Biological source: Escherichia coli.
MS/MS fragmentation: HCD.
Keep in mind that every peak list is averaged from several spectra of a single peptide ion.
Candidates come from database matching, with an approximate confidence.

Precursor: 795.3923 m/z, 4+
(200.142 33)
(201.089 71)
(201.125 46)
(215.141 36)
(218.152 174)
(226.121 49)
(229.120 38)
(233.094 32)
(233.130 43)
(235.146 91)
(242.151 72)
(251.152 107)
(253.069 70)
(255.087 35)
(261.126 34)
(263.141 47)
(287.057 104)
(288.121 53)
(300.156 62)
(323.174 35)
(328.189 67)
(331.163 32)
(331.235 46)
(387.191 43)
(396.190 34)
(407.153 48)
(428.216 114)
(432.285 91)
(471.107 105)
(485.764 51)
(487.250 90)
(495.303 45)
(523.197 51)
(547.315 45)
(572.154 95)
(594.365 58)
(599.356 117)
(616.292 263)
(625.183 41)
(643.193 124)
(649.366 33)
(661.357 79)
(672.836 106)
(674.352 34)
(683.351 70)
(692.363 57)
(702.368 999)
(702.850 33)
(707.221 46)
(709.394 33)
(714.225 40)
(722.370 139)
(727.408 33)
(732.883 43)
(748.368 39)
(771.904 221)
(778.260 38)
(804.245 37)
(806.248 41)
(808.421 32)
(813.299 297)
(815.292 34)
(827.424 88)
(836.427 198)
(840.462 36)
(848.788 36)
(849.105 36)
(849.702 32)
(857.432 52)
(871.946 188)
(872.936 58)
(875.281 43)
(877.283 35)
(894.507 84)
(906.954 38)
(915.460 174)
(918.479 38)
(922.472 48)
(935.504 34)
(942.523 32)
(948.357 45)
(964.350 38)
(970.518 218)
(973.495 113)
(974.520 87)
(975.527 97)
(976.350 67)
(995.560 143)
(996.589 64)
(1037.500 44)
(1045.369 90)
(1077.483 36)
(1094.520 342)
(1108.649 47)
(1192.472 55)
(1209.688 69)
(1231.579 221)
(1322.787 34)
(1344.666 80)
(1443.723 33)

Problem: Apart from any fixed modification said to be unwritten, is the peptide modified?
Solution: Yes, modified as follows: carbamidomethylation on C11.

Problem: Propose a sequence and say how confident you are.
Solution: GAPKSKVAATC[+57.0215]DYSAEVVLHGDNFNDTIAK
Assignment confidence: almost certain, 99%

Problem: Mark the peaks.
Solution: 200.142 = y2-H2O | 201.125 = y2-NH3 | 218.152 = y2 | 226.121 = b3 | 242.151 = internal VAA | 288.121 = internal SAE | 300.156 = internal AEV | 328.189 = internal EVV | 331.235 = y3 | 387.191 = internal SAEV | 432.285 = y4 | 547.315 = y5 | 616.292 = y11++ | 661.357 = y6 | 672.836 = y12++ | 722.370 = y13++ | 771.904 = y14++ | 808.421 = y7 | 827.424 = y15-H2O++ | 836.427 = y15++ | 871.946 = y16++ | 894.507 = b10-NH3 | 906.954 = y17-NH3++ | 915.460 = y17++ | 922.472 = y8 | 1037.500 = y9 | 1077.483 = y10-NH3 | 1094.520 = y10 | 1231.579 = y11 | 1344.666 = y12 | 1443.723 = y13